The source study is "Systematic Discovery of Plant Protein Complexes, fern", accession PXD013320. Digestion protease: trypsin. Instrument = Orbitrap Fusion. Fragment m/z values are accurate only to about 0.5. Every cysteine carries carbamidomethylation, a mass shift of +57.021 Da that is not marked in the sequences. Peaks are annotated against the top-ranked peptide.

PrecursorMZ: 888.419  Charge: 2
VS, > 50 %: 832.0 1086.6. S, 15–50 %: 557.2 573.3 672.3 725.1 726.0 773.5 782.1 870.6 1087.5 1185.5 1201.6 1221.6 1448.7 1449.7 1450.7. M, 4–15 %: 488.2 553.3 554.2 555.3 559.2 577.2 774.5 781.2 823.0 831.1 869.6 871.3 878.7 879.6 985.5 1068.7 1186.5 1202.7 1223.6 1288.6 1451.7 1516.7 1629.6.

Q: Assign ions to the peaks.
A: b5 488.2, b6-H2O 557.2, y5 573.3, y6 or b7-H2O 672.3, y7 773.5, y7 isotope 774.5, y15²⁺ 781.2, y16-H2O²⁺ 823.0, y16²⁺ 832.0, precursor-H2O²⁺ 879.6, b10-H2O 985.5, y10-H2O 1068.7, y10 1086.6, y10 isotope 1087.5, b12-H2O 1185.5, b12-H2O isotope 1186.5, y11 1201.6, y11 isotope 1202.7, y12 1288.6, b15 1516.7, b16 1629.6

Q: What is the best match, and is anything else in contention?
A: {"(ac)-ATGDTSDPSETVQNALK": 0.99}

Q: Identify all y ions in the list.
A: y5, y7, y10, y11, y12, y15 and y16.

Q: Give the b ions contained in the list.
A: b5, b15 and b16.